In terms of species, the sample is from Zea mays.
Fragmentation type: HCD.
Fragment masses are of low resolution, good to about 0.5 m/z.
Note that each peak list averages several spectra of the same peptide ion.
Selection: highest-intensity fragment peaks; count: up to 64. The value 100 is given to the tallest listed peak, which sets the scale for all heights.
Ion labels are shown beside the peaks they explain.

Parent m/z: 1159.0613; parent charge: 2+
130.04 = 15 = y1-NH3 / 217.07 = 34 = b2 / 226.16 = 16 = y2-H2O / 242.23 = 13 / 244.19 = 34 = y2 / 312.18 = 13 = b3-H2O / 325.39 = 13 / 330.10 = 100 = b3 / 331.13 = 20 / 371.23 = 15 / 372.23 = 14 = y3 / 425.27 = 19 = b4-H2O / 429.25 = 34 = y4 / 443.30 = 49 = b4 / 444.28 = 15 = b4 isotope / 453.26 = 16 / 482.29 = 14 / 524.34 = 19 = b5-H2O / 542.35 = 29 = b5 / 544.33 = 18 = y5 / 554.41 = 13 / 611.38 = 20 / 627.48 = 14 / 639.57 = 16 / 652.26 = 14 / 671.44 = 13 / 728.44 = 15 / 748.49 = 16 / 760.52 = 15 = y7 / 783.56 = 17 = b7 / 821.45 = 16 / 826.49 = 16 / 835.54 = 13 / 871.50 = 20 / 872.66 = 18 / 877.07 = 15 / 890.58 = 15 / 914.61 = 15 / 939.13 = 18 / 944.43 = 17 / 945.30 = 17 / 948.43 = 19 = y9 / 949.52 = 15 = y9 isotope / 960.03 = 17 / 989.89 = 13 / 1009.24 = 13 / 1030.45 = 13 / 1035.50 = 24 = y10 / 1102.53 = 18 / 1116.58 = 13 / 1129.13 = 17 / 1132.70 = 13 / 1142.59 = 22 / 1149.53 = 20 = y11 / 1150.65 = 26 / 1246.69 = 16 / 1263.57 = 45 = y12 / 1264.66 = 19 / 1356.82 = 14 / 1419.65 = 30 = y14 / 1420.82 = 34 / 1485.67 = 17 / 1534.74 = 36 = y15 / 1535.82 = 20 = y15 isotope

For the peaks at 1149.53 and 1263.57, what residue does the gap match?
The two peaks differ by 114.04; this matches asparagine (N), residue mass 114.04.

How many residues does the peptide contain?
It has 22 residues.

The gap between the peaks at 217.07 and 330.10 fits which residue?
It works out to 113.03, which fits leucine or isoleucine (L/I) (residue mass 113.08).

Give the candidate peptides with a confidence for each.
{"SELLVQIDGVNNSSTTDDGQPK": 0.99}

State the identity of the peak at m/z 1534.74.
For m/z 1534.74, the assignment is y15: the last 15 residues (DGVNNSSTTDDGQPK), charge 1+.

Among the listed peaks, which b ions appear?
b2, b3, b4, b5 and b7.

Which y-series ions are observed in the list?
y2, y3, y4, y5, y7, y9, y10, y11, y12, y14 and y15.

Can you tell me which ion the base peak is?
The signal at m/z 330.10 corresponds to b3, namely the first 3 residues (SEL), charge 1+.